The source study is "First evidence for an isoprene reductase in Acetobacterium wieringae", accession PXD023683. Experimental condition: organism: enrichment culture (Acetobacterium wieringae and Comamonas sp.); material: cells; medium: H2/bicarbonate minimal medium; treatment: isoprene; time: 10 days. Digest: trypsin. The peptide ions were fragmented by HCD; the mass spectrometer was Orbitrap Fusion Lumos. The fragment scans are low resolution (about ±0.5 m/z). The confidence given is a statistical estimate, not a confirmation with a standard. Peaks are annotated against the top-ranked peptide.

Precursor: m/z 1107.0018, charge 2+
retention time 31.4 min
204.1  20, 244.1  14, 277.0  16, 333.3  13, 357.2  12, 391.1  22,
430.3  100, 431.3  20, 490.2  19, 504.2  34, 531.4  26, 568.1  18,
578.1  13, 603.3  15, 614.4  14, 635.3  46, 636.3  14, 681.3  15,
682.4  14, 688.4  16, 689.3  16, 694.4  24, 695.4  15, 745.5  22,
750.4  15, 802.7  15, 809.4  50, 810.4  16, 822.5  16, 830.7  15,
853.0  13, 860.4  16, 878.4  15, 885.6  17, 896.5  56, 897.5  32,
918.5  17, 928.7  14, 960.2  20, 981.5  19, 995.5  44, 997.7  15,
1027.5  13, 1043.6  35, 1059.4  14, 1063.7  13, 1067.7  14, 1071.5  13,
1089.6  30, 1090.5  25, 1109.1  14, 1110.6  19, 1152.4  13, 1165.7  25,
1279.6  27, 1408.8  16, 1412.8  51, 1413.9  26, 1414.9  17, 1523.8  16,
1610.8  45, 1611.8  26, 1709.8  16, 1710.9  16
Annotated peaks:
204.1 → y_2 +GK
333.3 → y_3 +E
430.3 → y_4 +P
531.4 → y_5 +T
694.4 → y_6 +Y
809.4 → y_7 +D
896.5 → y_8 +S
995.5 → y_9 +V
1165.7 → y_11 +GL
1279.6 → y_12 +N
1408.8 → y_13 +E
1523.8 → y_14 +D
1610.8 → y_15 +S
1709.8 → y_16 +V
357.2 → b_3 +INE
504.2 → b_4 +M(ox)
603.3 → b_5 +V
878.4 → y_8-H2O
431.3 → y_4 iso1
810.4 → y_7 iso1
897.5 → y_8 iso1
1611.8 → y_15 iso1
1710.9 → y_16 iso1
Match: INEM(ox)VSDENGLVSDYTPEGK
ID confidence: 0.99
Elemental formula: C92H145N23O38S
Calculated mass: 2211.9842 Da
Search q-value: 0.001